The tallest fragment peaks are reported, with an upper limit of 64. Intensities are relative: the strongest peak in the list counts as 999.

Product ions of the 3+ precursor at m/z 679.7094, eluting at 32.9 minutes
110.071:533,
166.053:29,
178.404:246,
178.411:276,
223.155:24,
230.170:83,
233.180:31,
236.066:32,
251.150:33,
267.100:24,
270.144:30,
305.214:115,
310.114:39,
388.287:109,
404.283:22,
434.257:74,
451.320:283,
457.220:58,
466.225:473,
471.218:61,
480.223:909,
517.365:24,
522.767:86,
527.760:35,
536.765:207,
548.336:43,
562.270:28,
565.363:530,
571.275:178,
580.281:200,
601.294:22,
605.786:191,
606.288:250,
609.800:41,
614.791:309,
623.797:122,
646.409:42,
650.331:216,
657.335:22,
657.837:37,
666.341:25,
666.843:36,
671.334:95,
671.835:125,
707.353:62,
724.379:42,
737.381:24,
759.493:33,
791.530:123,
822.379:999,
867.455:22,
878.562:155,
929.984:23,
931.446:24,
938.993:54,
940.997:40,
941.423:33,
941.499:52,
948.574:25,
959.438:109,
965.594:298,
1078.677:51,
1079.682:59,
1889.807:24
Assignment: (+304.21)-ETDGDHLSSLLNK(+304.21)
Probability correct: 0.99
Not ruled out: none in contention
Modified residues: a TMTpro tag on the N-terminus and a TMTpro tag on K13 | Elemental formula: C75[13C]14H147N19[15N]4O30 | Calculated monoisotopic mass: 2036.1035 Da | Mass error: +1.4 ppm | Backbone bonds with an ion: 10 of 12 | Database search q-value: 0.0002 | Source protein: Protein kintoun (DNAAF2, Q9NVR5) | Location: 780-792 | Organism: Homo sapiens | Observed mass: 2036.106 Da | Residues the ladder does not order: T2-D3
Ion assignments:
- 110.071: imm. H
- 223.155: internal HL-CO
- 251.150: internal HL
- 305.214: tag ion
- 310.114: internal GDH
- 434.257: b1+
- 451.320: y1+
- 471.218: b6-H2O++
- 480.223: b6++
- 527.760: b7-H2O++
- 536.765: b7++
- 548.336: y2-NH3+
- 565.363: y2+
- 571.275: b8-H2O++
- 580.281: b8++
- 614.791: b9-H2O++
- 623.797: b9++
- 650.331: b3+
- 671.334: b10-H2O++
- 671.835: b10-H2O++ isotope
- 707.353: b4+
- 791.530: y4+
- 822.379: b5+
- 878.562: y5+
- 931.446: a6+
- 941.423: b6-H2O+
- 948.574: y6-NH3+
- 959.438: b6+
- 965.594: y6+
- 1078.677: y7+
- 1079.682: y7+ isotope

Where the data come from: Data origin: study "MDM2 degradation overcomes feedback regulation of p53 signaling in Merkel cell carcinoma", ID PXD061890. The sample derives from Homo sapiens. Proteins were cut into peptides with trypsin. These are HCD spectra acquired on Orbitrap Fusion Lumos.